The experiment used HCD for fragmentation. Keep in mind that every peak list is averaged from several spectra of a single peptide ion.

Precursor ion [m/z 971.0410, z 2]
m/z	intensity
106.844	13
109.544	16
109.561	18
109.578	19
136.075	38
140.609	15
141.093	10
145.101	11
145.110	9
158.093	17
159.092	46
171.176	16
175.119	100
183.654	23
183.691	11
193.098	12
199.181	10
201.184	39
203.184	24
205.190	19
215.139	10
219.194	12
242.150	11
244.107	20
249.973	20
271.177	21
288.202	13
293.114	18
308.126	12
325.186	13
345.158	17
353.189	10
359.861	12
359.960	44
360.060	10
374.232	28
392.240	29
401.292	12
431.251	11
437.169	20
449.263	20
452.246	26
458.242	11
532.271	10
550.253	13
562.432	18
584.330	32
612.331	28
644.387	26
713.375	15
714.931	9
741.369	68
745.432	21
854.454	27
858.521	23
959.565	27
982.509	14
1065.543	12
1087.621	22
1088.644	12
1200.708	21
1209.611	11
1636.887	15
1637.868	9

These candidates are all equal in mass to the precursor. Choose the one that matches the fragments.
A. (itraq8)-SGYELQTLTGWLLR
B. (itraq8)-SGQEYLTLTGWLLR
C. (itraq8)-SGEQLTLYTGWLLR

A
b and y ions matched to peaks: 15 for A, 10 for B and 7 for C.

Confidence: 99%
Ion assignments: 175.119 y1 +R, 288.202 y2 +L, 401.292 y3 +L, 644.387 y5 +GW, 745.432 y6 +T, 858.521 y7 +L, 959.565 y8 +T, 1087.621 y9 +Q, 1200.708 y10 +L, 392.240 b1 +(itraq8)-S, 449.263 b2 +G, 612.331 b3 +Y, 741.369 b4 +E, 854.454 b5 +L, 982.509 b6 +Q, 158.093 y1-17, 271.177 y2-17, 431.251 b2-18, 1065.543 b7-18, 584.330 a3, 713.375 a4, 215.139 TL internal, 242.150 LQ internal, 244.107 GW internal, 293.114 YE internal, 345.158 TGW internal, 458.242 LTGW internal, 136.075 imm. Y, 159.092 imm. W